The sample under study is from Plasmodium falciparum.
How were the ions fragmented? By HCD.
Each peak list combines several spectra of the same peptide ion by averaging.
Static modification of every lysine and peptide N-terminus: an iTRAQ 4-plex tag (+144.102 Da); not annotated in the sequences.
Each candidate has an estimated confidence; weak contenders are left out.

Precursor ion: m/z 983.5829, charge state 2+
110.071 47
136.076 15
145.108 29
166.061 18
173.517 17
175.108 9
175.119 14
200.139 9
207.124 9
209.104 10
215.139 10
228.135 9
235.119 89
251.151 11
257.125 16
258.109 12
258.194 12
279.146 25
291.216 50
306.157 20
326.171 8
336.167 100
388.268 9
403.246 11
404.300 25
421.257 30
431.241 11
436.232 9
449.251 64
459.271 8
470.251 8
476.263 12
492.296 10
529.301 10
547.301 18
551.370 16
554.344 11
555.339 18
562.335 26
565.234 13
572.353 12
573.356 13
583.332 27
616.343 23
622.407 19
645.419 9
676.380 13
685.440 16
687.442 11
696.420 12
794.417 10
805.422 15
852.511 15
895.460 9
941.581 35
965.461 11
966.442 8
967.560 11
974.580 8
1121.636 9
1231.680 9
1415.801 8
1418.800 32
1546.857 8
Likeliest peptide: KVESLQEEIAFLK (90%)
Formula: C82[13C]9H152N19[15N]3O25
Monoisotopic mass: 1965.1512 Da
Explained intensity: 17%
Backbone bonds with an ion: 7 of 12
Order not shown by the fragments: K1-E3, S4-L5, Q6-E8
Fragment ions:
110.071 47 ?
136.076 15 ?
145.108 29 tag ion
166.061 18 ?
173.517 17 ?
175.108 9 ?
175.119 14 ?
200.139 9 ?
207.124 9 ?
209.104 10 ?
215.139 10 ?
228.135 9 ?
235.119 89 ?
251.151 11 ?
257.125 16 ?
258.109 12 ?
258.194 12 ?
279.146 25 ?
291.216 50 y1
306.157 20 ?
326.171 8 ?
336.167 100 ?
388.268 9 ?
403.246 11 ?
404.300 25 y2
421.257 30 ?
431.241 11 ?
436.232 9 ?
449.251 64 ?
459.271 8 ?
470.251 8 ?
476.263 12 ?
492.296 10 ?
529.301 10 ?
547.301 18 ?
551.370 16 y3
554.344 11 ?
555.339 18 ?
562.335 26 ?
565.234 13 ?
572.353 12 ?
573.356 13 ?
583.332 27 ?
616.343 23 b8++
622.407 19 y4
645.419 9 b3
676.380 13 ?
685.440 16 ?
687.442 11 ?
696.420 12 ?
794.417 10 ?
805.422 15 ?
852.511 15 ?
895.460 9 ?
941.581 35 ?
965.461 11 ?
966.442 8 ?
967.560 11 ?
974.580 8 parent-H2O++
1121.636 9 y8
1231.680 9 b8
1415.801 8 b10
1418.800 32 ?
1546.857 8 ?